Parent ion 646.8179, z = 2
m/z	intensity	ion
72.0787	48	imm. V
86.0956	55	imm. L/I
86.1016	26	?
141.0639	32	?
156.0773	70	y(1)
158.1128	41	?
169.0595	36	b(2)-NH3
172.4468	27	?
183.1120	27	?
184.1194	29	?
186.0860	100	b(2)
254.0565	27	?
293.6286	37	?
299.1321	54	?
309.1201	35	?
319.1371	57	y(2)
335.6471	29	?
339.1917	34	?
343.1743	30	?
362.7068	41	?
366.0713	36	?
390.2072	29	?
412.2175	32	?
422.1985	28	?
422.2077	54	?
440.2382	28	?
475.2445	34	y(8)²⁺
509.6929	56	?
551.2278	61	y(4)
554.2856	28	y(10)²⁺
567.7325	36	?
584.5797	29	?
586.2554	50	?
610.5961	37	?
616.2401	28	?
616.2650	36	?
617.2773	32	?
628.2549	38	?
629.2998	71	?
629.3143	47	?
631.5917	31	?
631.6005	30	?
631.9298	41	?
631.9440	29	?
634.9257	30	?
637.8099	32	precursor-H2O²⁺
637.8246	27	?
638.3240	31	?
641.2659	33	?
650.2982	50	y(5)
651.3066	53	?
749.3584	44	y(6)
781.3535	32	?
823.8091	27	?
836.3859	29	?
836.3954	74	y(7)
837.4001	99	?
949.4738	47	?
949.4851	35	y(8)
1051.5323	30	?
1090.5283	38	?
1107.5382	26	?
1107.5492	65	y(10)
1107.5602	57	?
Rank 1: GQGTLSVVTMYH, 99%
Modifications: none
Theoretical neutral mass: 1291.6231 Da
Precursor mass error: -1.4 ppm
Share of listed intensity explained: 30%
Backbone bonds with an ion: 8 of 11
Source protein: Complement C3 (C3, P01024)
Organism: Homo sapiens
Specificity: one end was not made by the enzyme

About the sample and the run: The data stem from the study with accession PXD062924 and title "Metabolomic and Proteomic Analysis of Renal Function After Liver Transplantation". The material is from Homo sapiens. The sample: run type: pooled QC; method: iterative MS/MS, 4 µl injection, HSA/immunoglobulin depleted. Peptides were produced with trypsin as the protease. Fragmentation | CID.